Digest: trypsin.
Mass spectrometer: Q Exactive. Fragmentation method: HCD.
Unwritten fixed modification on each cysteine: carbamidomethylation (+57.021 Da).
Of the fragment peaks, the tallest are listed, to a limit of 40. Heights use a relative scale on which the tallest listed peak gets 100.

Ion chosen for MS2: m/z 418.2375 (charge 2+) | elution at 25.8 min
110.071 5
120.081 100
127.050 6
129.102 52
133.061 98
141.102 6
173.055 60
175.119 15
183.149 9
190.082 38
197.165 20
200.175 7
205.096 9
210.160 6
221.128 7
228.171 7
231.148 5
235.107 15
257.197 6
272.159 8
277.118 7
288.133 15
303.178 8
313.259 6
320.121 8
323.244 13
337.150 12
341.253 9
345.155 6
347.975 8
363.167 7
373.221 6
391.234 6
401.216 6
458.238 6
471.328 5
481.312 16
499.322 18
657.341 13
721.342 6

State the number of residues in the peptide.
The peptide is 8 residues long.

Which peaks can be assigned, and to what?
mz,ion
120.081,imm. F
133.061,y1
173.055,y2-NH3
190.082,y2
200.175,a2
205.096,internal FG
210.160,b2-H2O
228.171,b2
272.159,internal LGT
313.259,a3
320.121,y3-NH3
323.244,b3-H2O
337.150,y3
341.253,b3
363.167,internal GTFG
471.328,a5
481.312,b5-H2O
499.322,b5

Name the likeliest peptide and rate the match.
KVLGTFGN - firm

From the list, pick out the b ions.
b2, b3 and b5.